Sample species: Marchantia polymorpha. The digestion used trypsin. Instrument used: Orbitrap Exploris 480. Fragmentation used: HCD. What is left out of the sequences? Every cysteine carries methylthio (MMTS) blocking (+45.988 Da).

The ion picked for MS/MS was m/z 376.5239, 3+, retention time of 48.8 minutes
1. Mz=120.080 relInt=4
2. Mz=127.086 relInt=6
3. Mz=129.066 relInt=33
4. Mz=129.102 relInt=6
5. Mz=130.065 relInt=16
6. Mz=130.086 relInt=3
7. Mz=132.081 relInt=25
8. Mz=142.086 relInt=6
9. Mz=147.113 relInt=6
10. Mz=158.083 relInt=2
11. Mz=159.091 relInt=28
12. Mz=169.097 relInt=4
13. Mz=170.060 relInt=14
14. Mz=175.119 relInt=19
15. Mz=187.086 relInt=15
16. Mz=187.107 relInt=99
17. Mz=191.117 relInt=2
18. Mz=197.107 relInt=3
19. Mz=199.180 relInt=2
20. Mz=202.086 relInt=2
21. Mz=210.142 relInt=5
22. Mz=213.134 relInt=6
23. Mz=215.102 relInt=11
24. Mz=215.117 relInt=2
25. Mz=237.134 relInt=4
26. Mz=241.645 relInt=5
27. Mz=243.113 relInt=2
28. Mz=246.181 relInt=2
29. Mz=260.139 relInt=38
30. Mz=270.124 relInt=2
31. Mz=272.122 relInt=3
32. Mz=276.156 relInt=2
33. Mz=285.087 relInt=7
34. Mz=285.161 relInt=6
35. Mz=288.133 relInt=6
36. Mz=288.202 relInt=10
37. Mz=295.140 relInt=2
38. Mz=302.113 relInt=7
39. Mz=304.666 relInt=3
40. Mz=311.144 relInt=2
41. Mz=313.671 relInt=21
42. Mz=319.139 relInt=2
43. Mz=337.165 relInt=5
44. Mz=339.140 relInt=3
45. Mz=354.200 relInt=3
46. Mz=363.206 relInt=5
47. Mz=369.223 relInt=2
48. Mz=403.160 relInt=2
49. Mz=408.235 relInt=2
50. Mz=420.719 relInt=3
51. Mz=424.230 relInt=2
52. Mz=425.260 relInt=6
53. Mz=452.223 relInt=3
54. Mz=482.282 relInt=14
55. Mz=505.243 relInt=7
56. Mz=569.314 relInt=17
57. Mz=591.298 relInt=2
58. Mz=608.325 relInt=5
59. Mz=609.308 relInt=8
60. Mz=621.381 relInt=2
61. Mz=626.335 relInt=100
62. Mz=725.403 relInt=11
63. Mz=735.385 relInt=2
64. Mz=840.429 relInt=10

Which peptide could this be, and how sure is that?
{"TWDVGSGHLR": "99%"}

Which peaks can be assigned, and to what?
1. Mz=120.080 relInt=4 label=unassigned
2. Mz=127.086 relInt=6 label=unassigned
3. Mz=129.066 relInt=33 label=unassigned
4. Mz=129.102 relInt=6 label=unassigned
5. Mz=130.065 relInt=16 label=unassigned
6. Mz=130.086 relInt=3 label=unassigned
7. Mz=132.081 relInt=25 label=unassigned
8. Mz=142.086 relInt=6 label=unassigned
9. Mz=147.113 relInt=6 label=unassigned
10. Mz=158.083 relInt=2 label=unassigned
11. Mz=159.091 relInt=28 label=immonium W
12. Mz=169.097 relInt=4 label=unassigned
13. Mz=170.060 relInt=14 label=unassigned
14. Mz=175.119 relInt=19 label=y1
15. Mz=187.086 relInt=15 label=unassigned
16. Mz=187.107 relInt=99 label=internal DV-CO
17. Mz=191.117 relInt=2 label=unassigned
18. Mz=197.107 relInt=3 label=unassigned
19. Mz=199.180 relInt=2 label=unassigned
20. Mz=202.086 relInt=2 label=unassigned
21. Mz=210.142 relInt=5 label=unassigned
22. Mz=213.134 relInt=6 label=y3²⁺
23. Mz=215.102 relInt=11 label=internal DV
24. Mz=215.117 relInt=2 label=unassigned
25. Mz=237.134 relInt=4 label=unassigned
26. Mz=241.645 relInt=5 label=y4²⁺
27. Mz=243.113 relInt=2 label=unassigned
28. Mz=246.181 relInt=2 label=unassigned
29. Mz=260.139 relInt=38 label=a2
30. Mz=270.124 relInt=2 label=b2-H2O
31. Mz=272.122 relInt=3 label=internal DVG
32. Mz=276.156 relInt=2 label=y5-H2O²⁺
33. Mz=285.087 relInt=7 label=unassigned
34. Mz=285.161 relInt=6 label=y5²⁺
35. Mz=288.133 relInt=6 label=b2
36. Mz=288.202 relInt=10 label=y2
37. Mz=295.140 relInt=2 label=unassigned
38. Mz=302.113 relInt=7 label=internal WD
39. Mz=304.666 relInt=3 label=y6-H2O²⁺
40. Mz=311.144 relInt=2 label=unassigned
41. Mz=313.671 relInt=21 label=y6²⁺
42. Mz=319.139 relInt=2 label=unassigned
43. Mz=337.165 relInt=5 label=unassigned
44. Mz=339.140 relInt=3 label=internal GSGH
45. Mz=354.200 relInt=3 label=y7-H2O²⁺
46. Mz=363.206 relInt=5 label=y7²⁺
47. Mz=369.223 relInt=2 label=unassigned
48. Mz=403.160 relInt=2 label=b3
49. Mz=408.235 relInt=2 label=y3-NH3
50. Mz=420.719 relInt=3 label=y8²⁺
51. Mz=424.230 relInt=2 label=unassigned
52. Mz=425.260 relInt=6 label=y3
53. Mz=452.223 relInt=3 label=unassigned
54. Mz=482.282 relInt=14 label=y4
55. Mz=505.243 relInt=7 label=y9-NH3²⁺
56. Mz=569.314 relInt=17 label=y5
57. Mz=591.298 relInt=2 label=unassigned
58. Mz=608.325 relInt=5 label=y6-H2O
59. Mz=609.308 relInt=8 label=y6-NH3
60. Mz=621.381 relInt=2 label=unassigned
61. Mz=626.335 relInt=100 label=y6
62. Mz=725.403 relInt=11 label=y7
63. Mz=735.385 relInt=2 label=unassigned
64. Mz=840.429 relInt=10 label=y8

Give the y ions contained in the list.
y1, y2, y3, y4, y5, y6, y7 and y8.

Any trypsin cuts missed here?
There are none.

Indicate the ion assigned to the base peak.
The ion observed at m/z 626.335 is y6. It represents the last 6 residues (GSGHLR), charge 1+.

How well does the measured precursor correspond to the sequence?
The calculated m/z equals 376.5246; accordingly, the error equals -1.8 ppm.